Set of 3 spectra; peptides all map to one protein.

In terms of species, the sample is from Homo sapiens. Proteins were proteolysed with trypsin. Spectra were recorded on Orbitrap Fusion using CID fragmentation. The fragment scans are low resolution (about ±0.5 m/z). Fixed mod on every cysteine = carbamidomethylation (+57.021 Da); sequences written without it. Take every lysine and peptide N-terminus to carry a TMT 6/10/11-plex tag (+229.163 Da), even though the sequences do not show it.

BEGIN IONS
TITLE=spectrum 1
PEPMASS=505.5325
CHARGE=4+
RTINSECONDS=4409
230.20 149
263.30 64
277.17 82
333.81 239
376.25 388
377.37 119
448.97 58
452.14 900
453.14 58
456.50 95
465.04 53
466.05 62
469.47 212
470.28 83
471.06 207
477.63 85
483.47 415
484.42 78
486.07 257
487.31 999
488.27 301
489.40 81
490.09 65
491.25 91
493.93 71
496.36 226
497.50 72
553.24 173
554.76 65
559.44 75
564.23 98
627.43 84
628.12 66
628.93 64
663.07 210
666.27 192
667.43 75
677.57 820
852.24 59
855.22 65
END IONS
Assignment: DAHIPVVEEHVMGK (highly likely)
Matched peaks: 277.17 b3^2 | 333.81 b4^2 | 376.25 y1 | 377.37 y1 isotope | 452.14 y10^3 | 486.07 b11^3 | 553.24 b3 | 564.23 y3 | 666.27 b4 | 667.43 b4 isotope | 677.57 y10^2

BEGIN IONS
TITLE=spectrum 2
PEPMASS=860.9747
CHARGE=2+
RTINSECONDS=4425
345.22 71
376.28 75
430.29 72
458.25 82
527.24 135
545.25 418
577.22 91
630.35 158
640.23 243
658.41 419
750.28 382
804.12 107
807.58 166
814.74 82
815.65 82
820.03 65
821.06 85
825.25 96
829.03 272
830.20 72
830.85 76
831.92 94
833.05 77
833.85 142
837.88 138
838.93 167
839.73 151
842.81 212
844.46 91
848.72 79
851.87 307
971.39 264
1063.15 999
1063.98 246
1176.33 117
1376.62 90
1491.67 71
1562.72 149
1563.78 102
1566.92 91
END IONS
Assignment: DLSIPTDASSEK (almost certain)
Matched peaks: 345.22 b1 | 376.28 y1 | 430.29 a2 | 458.25 b2 | 527.24 b3-H2O | 545.25 b3 | 630.35 a4 | 640.23 b4-H2O | 658.41 b4 | 750.28 y5 | 851.87 precursor-H2O^2 | 971.39 b7 | 1063.15 y8 | 1063.98 y8 isotope | 1176.33 y9 | 1376.62 y11

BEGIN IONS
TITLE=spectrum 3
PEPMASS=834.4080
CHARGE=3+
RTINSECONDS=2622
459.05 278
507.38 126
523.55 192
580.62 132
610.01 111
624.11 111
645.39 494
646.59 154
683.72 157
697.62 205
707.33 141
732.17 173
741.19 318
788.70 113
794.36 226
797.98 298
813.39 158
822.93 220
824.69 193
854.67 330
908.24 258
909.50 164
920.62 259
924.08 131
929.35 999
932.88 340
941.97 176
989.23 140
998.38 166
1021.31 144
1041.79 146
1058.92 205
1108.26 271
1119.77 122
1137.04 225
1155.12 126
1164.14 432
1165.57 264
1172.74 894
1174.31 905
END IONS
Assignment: GVSGDRDENSFSLNSSISSSAR (almost certain)
Matched peaks: 507.38 y5 | 645.39 b5 | 646.59 b5 isotope | 697.62 b11^2 | 707.33 y7 | 741.19 b12^2 | 794.36 y8 | 854.67 b14^2 | 908.24 y9 | 929.35 y17^2 | 998.38 b17^2 | 1021.31 y10 | 1041.79 b18^2 | 1058.92 y20^2 | 1108.26 y21^2 or y11 | 1155.12 b21-H2O^2 | 1164.14 b21^2

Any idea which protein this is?
Microtubule-associated protein 2 (MAP2, P11137).